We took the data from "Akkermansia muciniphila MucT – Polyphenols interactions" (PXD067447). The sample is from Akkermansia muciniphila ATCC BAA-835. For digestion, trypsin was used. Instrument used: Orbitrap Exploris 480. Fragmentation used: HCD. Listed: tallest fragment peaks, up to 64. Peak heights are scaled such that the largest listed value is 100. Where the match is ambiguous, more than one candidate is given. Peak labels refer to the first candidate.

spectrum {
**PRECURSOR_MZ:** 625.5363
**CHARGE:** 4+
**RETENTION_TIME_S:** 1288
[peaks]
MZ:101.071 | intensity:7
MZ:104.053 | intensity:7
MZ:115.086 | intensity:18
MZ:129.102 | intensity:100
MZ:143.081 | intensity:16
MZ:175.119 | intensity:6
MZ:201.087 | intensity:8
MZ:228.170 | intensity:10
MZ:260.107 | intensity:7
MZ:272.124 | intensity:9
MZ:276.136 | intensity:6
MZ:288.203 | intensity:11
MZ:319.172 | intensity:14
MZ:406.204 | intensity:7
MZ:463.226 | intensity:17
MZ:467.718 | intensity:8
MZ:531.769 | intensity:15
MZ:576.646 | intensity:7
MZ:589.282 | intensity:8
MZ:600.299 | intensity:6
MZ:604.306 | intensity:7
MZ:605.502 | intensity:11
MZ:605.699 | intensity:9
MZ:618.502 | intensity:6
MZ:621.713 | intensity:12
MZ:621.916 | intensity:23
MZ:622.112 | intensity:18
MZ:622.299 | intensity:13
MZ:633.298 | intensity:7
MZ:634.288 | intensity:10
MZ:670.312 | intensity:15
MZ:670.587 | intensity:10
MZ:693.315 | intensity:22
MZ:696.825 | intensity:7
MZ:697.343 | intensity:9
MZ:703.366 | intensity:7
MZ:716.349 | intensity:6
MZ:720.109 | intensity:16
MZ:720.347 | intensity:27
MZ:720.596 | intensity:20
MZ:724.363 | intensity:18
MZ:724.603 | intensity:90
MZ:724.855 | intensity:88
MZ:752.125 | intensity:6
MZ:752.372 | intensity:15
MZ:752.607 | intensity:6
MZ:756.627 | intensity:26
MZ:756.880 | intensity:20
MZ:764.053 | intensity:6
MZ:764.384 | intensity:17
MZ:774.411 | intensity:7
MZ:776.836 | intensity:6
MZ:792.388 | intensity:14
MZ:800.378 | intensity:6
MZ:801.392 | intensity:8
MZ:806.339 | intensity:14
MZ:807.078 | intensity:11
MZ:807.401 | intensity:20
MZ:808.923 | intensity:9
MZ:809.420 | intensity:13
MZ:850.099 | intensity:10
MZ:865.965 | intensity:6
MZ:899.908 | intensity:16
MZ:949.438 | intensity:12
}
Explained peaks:
| m/z | ion |
|---|---|
| 175.119 | y1 +R |
| 589.282 | y5 |
| 800.378 | y7 +PN |
| 776.836 | y14++ |
| 899.908 | y16++ +FV |
| 949.438 | y17++ +V |
| 633.298 | y17+++ |
| 143.081 | b2 +AA |
| 272.124 | b3 +E |
| 115.086 | a2 |
| 101.071 | imm. Q |
| 104.053 | imm. M |
Possible peptides:
1. AAEAMQVFVNHNSDQGPNGHGYR, probability 0.90
Chemical formula: C105H155N35O35S
Theoretical neutral mass: 2498.1146 Da
Error: +0.6 ppm
Intensity explained: 12%
Protein's organism: Akkermansia muciniphila
Observed mass: 2498.116 Da
Order not fixed by the main ion series: A4-Q6, F8-V9, N10-G16, P17-N18, G19-Y22